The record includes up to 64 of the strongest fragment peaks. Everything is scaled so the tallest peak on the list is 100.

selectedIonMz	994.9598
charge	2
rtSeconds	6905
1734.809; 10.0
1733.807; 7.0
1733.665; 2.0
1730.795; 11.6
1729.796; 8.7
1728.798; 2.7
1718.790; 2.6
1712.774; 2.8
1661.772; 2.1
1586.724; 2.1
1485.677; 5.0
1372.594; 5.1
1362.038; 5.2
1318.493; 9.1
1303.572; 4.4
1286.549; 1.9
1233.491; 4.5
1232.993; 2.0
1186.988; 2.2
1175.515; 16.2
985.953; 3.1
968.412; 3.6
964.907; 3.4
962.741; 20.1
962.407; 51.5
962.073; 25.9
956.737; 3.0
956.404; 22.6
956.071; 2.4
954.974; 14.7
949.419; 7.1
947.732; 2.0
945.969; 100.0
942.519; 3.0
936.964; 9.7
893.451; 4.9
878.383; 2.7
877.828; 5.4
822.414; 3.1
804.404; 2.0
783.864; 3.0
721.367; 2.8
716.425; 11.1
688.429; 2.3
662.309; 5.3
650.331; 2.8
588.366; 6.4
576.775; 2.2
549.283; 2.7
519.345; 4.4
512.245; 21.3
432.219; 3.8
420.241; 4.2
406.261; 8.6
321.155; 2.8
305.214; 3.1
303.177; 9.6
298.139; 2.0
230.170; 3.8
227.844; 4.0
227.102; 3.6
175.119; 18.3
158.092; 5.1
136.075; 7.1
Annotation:
- 175.119: y1 +R
- 303.177: y2 +Q
- 432.219: y3 +E
- 662.309: y5 +TE
- 878.383: y7 +SE
- 949.419: y8 +A
- 1175.515: y10 +PE
- 1303.572: y11 +Q
- 406.261: b1 +[+304.2071]-T
- 519.345: b2 +L
- 158.092: y1-NH3
- 1286.549: y11-NH3
- 1372.594: y12-H3PO4
- 1485.677: y13-H3PO4
- 588.366: b3-H3PO4
- 716.425: b4-H3PO4
- 893.451: b5-H2O
- 942.519: b6-H3PO4
- 945.969: precursor-H3PO4^2
- 985.953: precursor-H2O^2
- 227.102: int. PE
- 298.139: int. PEA
- 305.214: intact tag
Candidate: [+304.2071]-TLS[+79.9663]QPEASETEEQR, confident
Formula: C72[13C]7H131N20[15N]2O35P
Backbone bonds with an ion: 10 of 13
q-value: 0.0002
Taxon: Homo sapiens
Stretches of unproven order: P5-E6, S8-E9, T10-E11

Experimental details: The analysed material came from Homo sapiens. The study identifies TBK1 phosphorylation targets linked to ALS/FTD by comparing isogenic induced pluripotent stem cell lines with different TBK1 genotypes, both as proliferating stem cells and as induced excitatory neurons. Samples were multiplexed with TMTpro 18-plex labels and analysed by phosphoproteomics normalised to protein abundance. The sample: method: TMTpro 18-plex, Orbitrap HCD MS2. Proteins were cut into peptides with trypsin. The fragmentation method was HCD.